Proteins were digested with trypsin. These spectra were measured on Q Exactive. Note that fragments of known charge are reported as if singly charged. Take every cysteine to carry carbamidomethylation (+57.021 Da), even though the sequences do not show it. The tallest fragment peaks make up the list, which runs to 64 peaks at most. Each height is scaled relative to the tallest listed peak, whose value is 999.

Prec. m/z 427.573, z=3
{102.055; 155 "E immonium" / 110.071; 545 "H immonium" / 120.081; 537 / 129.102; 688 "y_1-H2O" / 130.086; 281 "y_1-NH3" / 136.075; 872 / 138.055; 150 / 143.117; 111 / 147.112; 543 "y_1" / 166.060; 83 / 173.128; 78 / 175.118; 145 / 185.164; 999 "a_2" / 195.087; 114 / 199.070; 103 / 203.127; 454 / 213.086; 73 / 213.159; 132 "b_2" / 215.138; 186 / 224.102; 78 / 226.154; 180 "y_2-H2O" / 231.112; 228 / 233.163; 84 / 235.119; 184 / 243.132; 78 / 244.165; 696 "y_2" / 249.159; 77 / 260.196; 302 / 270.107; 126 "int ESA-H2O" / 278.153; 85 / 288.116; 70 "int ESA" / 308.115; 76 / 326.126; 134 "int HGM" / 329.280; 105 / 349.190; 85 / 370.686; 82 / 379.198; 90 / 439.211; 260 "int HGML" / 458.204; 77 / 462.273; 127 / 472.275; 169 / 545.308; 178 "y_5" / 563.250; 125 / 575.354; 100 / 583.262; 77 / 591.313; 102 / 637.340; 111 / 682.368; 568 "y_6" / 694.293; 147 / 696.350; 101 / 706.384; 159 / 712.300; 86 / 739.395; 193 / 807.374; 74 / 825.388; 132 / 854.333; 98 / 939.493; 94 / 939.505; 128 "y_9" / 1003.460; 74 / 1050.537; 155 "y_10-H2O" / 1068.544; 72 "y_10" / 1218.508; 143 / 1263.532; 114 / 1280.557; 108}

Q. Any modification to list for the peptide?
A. Nope.

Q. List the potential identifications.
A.
#1 VIESAVHGMLPK (0.99)

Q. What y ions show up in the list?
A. y1, y2, y5, y6, y9 and y10.